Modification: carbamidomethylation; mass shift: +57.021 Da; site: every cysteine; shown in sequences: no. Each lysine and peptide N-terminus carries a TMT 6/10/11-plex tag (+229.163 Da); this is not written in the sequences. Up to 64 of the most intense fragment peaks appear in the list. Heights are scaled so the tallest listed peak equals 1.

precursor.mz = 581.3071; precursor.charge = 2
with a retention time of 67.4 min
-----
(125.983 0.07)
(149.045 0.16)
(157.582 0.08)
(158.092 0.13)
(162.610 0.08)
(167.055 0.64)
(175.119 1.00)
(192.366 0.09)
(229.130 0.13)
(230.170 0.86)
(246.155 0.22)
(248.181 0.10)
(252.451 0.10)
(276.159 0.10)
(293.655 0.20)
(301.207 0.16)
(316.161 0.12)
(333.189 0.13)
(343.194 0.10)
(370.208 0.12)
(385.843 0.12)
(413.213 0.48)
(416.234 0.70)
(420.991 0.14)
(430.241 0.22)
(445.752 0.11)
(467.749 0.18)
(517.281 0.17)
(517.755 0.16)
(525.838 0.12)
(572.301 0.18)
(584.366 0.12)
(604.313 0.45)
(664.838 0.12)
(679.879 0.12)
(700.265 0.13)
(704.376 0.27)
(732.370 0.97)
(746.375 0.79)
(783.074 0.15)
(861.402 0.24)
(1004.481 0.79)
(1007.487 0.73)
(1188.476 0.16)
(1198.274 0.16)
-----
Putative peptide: ADTSQPSAR (99%)
Modifications: only the fixed ones | Chemical formula: C44[13C]4H81N14[15N]O18 | Theoretical neutral mass: 1160.5989 Da | Precursor error: +0.7 ppm | Matched intensity: 58% | Backbone bonds with an ion: 8 of 8 | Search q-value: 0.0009 | From protein: Histone-lysine N-methyltransferase EHMT2 (EHMT2, Q96KQ7) | Position in protein: 576-584 | Organism: Homo sapiens | Order not shown by the fragments: none
Labelled peaks: 175.119 = y1; 246.155 = y2; 333.189 = y3; 430.241 = y4; 746.375 = y7; 861.402 = y8; 301.207 = b1; 416.234 = b2; 517.281 = b3; 604.313 = b4; 732.370 = b5; 158.092 = y1-NH3; 229.130 = y2-NH3; 316.161 = y3-NH3; 413.213 = y4-NH3; 704.376 = a5; 572.301 = p-H2O++; 230.170 = tag ion

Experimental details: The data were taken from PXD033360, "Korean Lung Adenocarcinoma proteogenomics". Sample origin: Homo sapiens. Proteogenomic study of lung adenocarcinoma in never-smokers lacking EGFR and ALK alterations, integrating genome, transcriptome and TMT-based proteome and phosphoproteome of tumors and adjacent normal tissue. Tumors were classified into proliferation, immune, angiogenesis and metabolism subgroups with distinct outcomes. Each run is one high-pH fraction of a TMT 10-plex set mixing several patients' samples. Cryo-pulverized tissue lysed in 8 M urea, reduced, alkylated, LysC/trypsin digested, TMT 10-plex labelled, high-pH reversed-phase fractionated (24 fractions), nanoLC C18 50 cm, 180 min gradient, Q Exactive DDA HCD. Experimental condition: material: lung tissue; clinical group: never-smoker lung adenocarcinoma without EGFR or ALK alteration; extract: tryptic peptides, high-pH reversed-phase fraction, global proteome; fraction: 12. Proteolysis was carried out with trypsin. The instrument in this experiment was Q Exactive; ions were fragmented by HCD.